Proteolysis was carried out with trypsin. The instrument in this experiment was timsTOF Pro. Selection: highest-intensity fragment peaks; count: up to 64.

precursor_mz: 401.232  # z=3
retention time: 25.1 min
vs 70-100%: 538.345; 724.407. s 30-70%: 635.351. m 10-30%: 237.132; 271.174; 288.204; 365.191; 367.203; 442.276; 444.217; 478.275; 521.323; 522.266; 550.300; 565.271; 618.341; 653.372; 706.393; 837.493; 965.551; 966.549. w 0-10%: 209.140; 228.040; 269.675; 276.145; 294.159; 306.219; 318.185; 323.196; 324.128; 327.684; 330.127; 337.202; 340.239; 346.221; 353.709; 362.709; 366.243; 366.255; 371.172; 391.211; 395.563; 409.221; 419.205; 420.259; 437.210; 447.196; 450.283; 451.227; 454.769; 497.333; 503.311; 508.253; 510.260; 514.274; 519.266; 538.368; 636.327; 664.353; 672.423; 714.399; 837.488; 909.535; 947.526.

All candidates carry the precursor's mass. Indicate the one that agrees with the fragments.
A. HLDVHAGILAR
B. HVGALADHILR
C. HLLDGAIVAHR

HVGALADHILR, labeled B. Looking at matched b and y ions, we get 0 for A, 14 for B and 0 for C.

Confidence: 99%
Marked peaks: {"538.345": "y4", "724.407": "y6", "635.351": "y5-H2O", "365.191": "b4", "653.372": "y5", "706.393": "y6-H2O", "521.323": "y4-NH3", "837.493": "y7", "271.174": "y2-NH3", "478.275": "b5", "966.549": "y9 M+1", "965.551": "y9", "288.204": "y2", "237.132": "b2", "664.353": "b7", "324.128": "internal ADH", "209.140": "a2", "276.145": "b3-H2O", "454.769": "y8^2", "318.185": "y5-H2O^2", "269.675": "y4^2", "450.283": "a5", "395.563": "precursor-NH3^3", "947.526": "y9-H2O", "362.709": "y6^2", "353.709": "y6-H2O^2", "294.159": "b3"}